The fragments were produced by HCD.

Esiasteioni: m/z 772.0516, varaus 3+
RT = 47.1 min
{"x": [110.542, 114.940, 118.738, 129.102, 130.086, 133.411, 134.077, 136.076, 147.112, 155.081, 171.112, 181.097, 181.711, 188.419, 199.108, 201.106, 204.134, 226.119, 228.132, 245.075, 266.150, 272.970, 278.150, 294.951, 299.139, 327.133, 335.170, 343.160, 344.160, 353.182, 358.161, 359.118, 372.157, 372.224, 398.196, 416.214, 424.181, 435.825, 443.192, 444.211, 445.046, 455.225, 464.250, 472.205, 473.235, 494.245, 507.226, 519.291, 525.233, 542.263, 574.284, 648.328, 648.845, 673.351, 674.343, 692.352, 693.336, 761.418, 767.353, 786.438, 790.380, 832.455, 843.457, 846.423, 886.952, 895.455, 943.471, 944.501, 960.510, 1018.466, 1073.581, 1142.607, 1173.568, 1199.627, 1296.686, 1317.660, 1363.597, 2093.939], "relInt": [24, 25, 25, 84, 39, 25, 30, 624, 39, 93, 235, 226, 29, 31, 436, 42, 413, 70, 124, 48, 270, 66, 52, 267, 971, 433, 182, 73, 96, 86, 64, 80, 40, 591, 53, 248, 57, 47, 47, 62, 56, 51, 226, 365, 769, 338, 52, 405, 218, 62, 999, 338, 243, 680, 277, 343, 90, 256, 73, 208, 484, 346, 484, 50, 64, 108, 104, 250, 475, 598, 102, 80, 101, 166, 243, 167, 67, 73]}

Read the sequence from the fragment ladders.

For precursor m/z 772.0516 and charge 3+: neutral mass 2313.133 Da.

The y ladder begins at 19.018 (water plus a proton) and is read from the C-terminus:
y1 147.112: +128.094 = K
y2 204.134: +57.022 = G
y4 416.214: +212.080 = a gap (could be D + P, in either order)
y5 473.235: +57.021 = G
y6 574.284: +101.049 = T
y7 673.351: +99.067 = V
y8 786.438: +113.087 = L/I
y9 843.457: +57.019 = G
y10 944.501: +101.044 = T
y12 1142.607: +198.106 = a gap (could be P + T, in either order)
y13 1199.627: +57.020 = G
y14 1296.686: +97.059 = P
Mass difference, last y ion to MH+: 1017.45 = an unassigned stretch

The b series is read from the N-terminus and starts from a proton (1.007):
b2 327.133: +326.126 = perhaps Y + Y
b3 424.181: +97.048 = P
b4 525.233: +101.052 = T
b? 790.380: +265.147 = a gap (could be H + K, in either order)
b? 1018.466: +228.086 = a gap (could be M + P, or N + N, in either order)

Putting the steps together: {326.126}PT{265.147}{228.086}PG{198.106}TGLVTG{212.080}GK. This is not a full sequence. Any L could be I.

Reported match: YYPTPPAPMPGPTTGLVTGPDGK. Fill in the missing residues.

326.126 = YY (calculated 326.127)
265.147 = PPA (calculated 265.143)
228.086 = PM (calculated 228.093)
198.106 = PT (calculated 198.100)
212.080 = PD (calculated 212.080)
Peptide mass: 2313.135 Da (calculated).

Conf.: 99%
Labelled peaks: 574.284: y6, 299.139: a2, 473.235: y5, 673.351: y7, 136.076: Imm-Y, 1018.466: b9, 843.457: y9, 790.380: b7, 199.108: int(PT), 327.133: b2, 204.134: y2, 494.245: int(PPAPM), 266.150: int(PPA), 944.501: y10, 416.214: y4, 648.845: y14 2+, 1296.686: y14, 171.112: int(GL), 181.097: int(PT-H2O), 464.250: y10-NH3 2+, 525.233: b4, 786.438: y8, 1199.627: y13, 895.455: y19 2+, 155.081: int(PG), 353.182: int(PGPT), 129.102: y1-H2O, 1142.607: y12, 886.952: y19-NH3 2+, 424.181: b3, 507.226: b4-H2O, 455.225: y5-H2O, 130.086: y1-NH3, 147.112: y1